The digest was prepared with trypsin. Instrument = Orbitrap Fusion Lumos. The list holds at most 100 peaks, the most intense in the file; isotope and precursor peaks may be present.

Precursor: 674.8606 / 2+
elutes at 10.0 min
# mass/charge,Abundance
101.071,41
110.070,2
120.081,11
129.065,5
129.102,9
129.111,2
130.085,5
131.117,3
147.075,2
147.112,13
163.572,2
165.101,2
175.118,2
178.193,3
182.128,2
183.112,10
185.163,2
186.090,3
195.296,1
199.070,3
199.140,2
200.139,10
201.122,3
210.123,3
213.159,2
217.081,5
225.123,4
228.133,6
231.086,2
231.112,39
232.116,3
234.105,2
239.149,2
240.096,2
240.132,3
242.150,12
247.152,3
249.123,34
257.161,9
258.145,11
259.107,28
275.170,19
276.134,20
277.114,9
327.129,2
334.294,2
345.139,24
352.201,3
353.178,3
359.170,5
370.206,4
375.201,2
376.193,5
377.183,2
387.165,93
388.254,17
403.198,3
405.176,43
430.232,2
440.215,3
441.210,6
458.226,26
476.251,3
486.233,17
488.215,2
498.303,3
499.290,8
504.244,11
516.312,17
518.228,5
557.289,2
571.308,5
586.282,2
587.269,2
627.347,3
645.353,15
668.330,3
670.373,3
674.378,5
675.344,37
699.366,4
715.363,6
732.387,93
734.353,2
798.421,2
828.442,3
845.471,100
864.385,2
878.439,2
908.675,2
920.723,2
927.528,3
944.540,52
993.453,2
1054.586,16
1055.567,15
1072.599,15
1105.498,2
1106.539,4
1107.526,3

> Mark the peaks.
147.112 → y1 +K
275.170 → y2 +Q
388.254 → y3 +L
516.312 → y4 +Q
645.353 → y5 +E
732.387 → y6 +S
845.471 → y7 +I
944.540 → y8 +V
1072.599 → y9 +Q
277.114 → b2 +EF
405.176 → b3 +Q
504.244 → b4 +V
129.102 → y1-H2O
130.085 → y1-NH3
257.161 → y2-H2O
258.145 → y2-NH3
498.303 → y4-H2O
499.290 → y4-NH3
627.347 → y5-H2O
715.363 → y6-NH3
828.442 → y7-NH3
1054.586 → y9-H2O
1055.567 → y9-NH3
259.107 → b2-H2O
387.165 → b3-H2O
486.233 → b4-H2O
249.123 → a2
377.183 → a3
476.251 → a4
183.112 → int(IS-H2O)
185.163 → int(VI-CO)
199.070 → int(SE-H2O)
200.139 → int(QV-CO)
201.122 → int(IS)
213.159 → int(VI)
217.081 → int(SE)
228.133 → int(QV)
242.150 → int(QL)
276.134 → int(FQ)
327.129 → int(SEQ-H2O)
345.139 → int(SEQ)
370.206 → int(QLQ)
375.201 → int(FQV)
458.226 → int(ISEQ)
101.071 → immonium Q
120.081 → immonium F

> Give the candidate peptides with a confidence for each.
{"EFQVISEQLQK": 0.99}

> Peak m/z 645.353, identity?
m/z 645.353 is identified as y5, representing the last 5 residues (EQLQK), charge 1+.

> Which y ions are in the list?
y1, y2, y3, y4, y5, y6, y7, y8 and y9.

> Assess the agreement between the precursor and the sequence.
With a calculated m/z of 674.8590, the error comes to +2.4 ppm.